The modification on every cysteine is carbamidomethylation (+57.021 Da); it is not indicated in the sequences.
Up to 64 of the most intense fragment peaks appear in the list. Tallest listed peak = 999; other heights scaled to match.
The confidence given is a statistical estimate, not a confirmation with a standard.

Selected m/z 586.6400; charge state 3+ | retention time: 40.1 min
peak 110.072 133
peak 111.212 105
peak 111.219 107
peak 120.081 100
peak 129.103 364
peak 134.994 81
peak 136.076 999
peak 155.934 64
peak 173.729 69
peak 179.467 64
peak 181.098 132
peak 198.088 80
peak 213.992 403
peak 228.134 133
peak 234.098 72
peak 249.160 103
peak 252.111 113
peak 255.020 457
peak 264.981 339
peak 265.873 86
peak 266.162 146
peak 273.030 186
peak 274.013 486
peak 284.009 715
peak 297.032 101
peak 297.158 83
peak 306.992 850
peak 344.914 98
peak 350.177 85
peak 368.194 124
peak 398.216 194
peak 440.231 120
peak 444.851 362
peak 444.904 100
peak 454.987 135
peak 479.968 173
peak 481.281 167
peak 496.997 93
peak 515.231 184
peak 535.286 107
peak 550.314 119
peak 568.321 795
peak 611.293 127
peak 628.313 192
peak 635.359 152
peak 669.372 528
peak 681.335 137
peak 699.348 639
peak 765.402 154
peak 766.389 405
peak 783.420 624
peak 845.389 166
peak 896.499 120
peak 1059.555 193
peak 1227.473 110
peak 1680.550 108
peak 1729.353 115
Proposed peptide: M(ox)PGVNIAYLNTGIGGHK
Confidence in the match: 99%
Competing matches: n/a
PTMs: oxidation on M1; Precursor mass error: +2.9 ppm; From protein: Transcriptional repressor p66-beta (GATAD2B, Q8WXI9); Position in protein: 548-564; Organism: Homo sapiens
Fragment matches: imm(H) = 110.072, y1-H2O = 129.103, imm(Y) = 136.076, b2-CH4SO = 181.098, internal NI = 228.134, internal GGH = 252.111, y2-H2O = 266.162, internal PGVN = 368.194, y4 = 398.216, internal PGVNI = 481.281, b5 = 515.231, y6 = 568.321, b6-NH3 = 611.293, b6 = 628.313, y7 = 669.372, b7-H2O = 681.335, b7 = 699.348, y8-H2O = 765.402, y8-NH3 = 766.389, y8 = 783.420, b8-NH3 = 845.389, y9 = 896.499, y10 = 1059.555

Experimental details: The material is from Homo sapiens. The fragments were produced by HCD.